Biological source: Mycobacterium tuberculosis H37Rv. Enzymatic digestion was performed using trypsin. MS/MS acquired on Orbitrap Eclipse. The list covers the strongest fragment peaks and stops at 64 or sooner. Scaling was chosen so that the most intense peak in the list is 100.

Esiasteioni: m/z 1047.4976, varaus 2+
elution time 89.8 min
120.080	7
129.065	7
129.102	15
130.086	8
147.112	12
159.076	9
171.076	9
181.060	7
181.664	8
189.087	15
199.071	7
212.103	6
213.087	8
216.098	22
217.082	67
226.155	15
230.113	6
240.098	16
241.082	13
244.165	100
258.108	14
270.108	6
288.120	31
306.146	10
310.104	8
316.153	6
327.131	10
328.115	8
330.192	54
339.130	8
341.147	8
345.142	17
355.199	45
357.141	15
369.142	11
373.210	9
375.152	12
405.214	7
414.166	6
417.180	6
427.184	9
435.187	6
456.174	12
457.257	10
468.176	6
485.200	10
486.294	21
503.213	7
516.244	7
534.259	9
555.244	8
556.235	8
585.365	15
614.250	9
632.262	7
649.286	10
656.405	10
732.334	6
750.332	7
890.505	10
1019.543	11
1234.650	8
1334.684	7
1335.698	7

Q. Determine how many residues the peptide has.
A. The peptide has 19 residues.

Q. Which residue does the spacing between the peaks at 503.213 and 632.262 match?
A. Gap: 129.049 | Match: glutamate (E) | Residue mass: 129.043

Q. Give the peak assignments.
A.
120.080: imm(F)
129.102: y1-18
130.086: y1-17
147.112: y1
159.076: int. AS
189.087: a2
199.071: b2-18
212.103: int. QT-18
216.098: int. SQ
217.082: b2
226.155: y2-18
230.113: int. QT
240.098: int. QE-18
244.165: y2
258.108: int. QE
270.108: b3-18
288.120: b3
306.146: int. SFA
316.153: int. TDV
327.131: int. SQE-18
345.142: int. SQE
355.199: y3-18
357.141: b4-18
373.210: y3
375.152: b4
405.214: int. SFAV
435.187: int. ESFA
485.200: b5-18
486.294: y4
503.213: b5
585.365: y5
614.250: b6-18
632.262: b6
656.405: y6
890.505: y8
1019.543: y9
1334.684: y12
1335.698: y12 isotope

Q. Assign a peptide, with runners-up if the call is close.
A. TDASQEQTDVESFAVLEPK (confidence 99%)

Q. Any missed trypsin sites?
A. No, none.

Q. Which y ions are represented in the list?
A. y1, y2, y3, y4, y5, y6, y8, y9 and y12.

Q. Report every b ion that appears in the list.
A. b2, b3, b4, b5 and b6.